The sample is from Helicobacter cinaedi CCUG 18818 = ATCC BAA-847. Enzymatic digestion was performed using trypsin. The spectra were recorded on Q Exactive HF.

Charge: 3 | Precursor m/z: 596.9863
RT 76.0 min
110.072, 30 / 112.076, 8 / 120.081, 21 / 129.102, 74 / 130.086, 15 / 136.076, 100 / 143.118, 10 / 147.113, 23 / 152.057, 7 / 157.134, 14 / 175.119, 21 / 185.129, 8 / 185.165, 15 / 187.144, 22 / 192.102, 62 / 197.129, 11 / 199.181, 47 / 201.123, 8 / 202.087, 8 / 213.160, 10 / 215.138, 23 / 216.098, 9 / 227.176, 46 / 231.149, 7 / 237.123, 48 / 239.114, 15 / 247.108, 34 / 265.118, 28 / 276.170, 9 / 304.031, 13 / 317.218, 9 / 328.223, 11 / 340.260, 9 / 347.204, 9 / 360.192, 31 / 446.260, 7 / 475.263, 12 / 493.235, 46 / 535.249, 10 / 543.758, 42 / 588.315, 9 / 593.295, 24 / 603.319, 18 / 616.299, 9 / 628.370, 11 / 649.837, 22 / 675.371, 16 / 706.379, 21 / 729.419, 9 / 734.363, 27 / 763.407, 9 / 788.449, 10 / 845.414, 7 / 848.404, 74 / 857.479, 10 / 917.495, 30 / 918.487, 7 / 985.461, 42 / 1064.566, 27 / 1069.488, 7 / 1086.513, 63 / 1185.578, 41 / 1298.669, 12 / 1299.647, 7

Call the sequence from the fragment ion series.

The precursor at m/z 596.9863, charge 3+, has a neutral mass of 1787.937 Da.

y series from the C-terminal end, starting value H2O + H+ (19.018):
y1 175.119: +156.101 = R
y2 276.170: +101.051 = T
y3 347.204: +71.034 = A
y4 475.263: +128.059 = Q
y5 603.319: +128.056 = Q
y6 734.363: +131.044 = M
y7 848.404: +114.041 = N
y8 985.461: +137.057 = H
y9 1086.513: +101.052 = T
y10 1185.578: +99.065 = V
y11 1298.669: +113.091 = L/I
Subtracting the last y ion from MH+: 490.28 = residues not identified by this step

Together the steps give <gap 490.28>LVTHNMQQATR, with each open stretch written as its mass. Leu and Ile weigh the same, so both are written L.

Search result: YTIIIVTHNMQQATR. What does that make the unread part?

490.28: YTII, 490.279 by calculation
The peptide's calculated mass is 1787.935 Da.

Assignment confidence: 99%
What each peak is: 175.12 is y1, 276.17 is y2, 347.20 is y3, 475.26 is y4, 603.32 is y5, 734.36 is y6, 848.40 is y7, 985.46 is y8, 493.24 is y8^2, 1086.51 is y9, 543.76 is y9^2, 1185.58 is y10, 593.30 is y10^2, 1298.67 is y11, 649.84 is y11^2, 706.38 is y12^2, 265.12 is b2, 1069.49 is y9-NH3, 535.25 is y9-NH3^2, 247.11 is b2-H2O, 360.19 is b3-H2O, 237.12 is a2, 185.17 is internal-IV-CO, 187.14 is internal-TI-CO, 197.13 is internal-TI-H2O, 199.18 is internal-II-CO, 201.12 is internal-VT, 213.16 is internal-IV, 215.14 is internal-TI, 227.18 is internal-II, 239.11 is internal-TH, 328.22 is internal-TII, 340.26 is internal-III, 110.07 is imm. H, 136.08 is imm. Y